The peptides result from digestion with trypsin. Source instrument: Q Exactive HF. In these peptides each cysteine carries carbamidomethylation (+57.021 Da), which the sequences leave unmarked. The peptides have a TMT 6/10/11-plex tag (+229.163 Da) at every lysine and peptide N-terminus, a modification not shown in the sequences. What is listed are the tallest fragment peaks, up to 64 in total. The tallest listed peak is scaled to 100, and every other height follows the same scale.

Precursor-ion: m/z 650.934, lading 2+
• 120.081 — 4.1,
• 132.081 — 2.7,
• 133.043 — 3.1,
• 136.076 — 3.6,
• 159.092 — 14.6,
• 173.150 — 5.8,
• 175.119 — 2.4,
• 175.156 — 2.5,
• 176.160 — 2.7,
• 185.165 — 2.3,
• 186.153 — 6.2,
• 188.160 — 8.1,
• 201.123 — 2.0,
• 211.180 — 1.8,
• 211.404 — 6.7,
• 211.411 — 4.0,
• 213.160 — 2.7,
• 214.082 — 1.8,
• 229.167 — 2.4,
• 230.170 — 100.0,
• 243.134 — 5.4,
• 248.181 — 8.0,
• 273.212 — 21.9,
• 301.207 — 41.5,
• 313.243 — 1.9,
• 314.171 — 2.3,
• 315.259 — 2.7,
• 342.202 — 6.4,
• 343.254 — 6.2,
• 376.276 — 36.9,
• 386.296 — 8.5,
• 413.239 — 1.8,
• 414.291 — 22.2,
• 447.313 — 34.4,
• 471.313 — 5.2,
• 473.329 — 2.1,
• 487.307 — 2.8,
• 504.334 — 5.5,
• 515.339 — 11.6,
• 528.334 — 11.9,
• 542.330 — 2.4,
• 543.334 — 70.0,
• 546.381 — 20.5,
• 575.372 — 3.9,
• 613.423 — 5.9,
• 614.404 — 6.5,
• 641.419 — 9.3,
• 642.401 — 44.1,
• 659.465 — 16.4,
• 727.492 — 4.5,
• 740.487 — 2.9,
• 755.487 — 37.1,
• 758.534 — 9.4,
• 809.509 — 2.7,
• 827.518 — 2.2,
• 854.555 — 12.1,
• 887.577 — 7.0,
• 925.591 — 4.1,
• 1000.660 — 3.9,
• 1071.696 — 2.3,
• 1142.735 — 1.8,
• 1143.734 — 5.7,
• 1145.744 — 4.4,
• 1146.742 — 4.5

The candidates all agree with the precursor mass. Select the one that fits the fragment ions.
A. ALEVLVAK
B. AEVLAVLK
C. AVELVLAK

Which one? A, ALEVLVAK.

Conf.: very strong, 99%
Peaks accounted for: 185.165 VL-CO internal, 213.160 VL internal, 230.170 whole tag, 243.134 LE internal, 273.212 a1, 301.207 b1, 342.202 LEV internal, 376.276 y1, 386.296 a2, 414.291 b2, 447.313 y2, 515.339 a3, 543.334 b3, 546.381 y3, 614.404 a4, 642.401 b4, 659.465 y4, 727.492 a5, 755.487 b5, 758.534 y5, 854.555 b6, 887.577 y6, 925.591 b7, 1000.660 y7
Likely interfering peptide: LQGIVSWGSGCAQK/3 at m/z 650.36, with 471.313 b2, 504.334 y2, 528.334 b3, 575.372 y3, 641.419 b4, 740.487 b5, 827.518 b6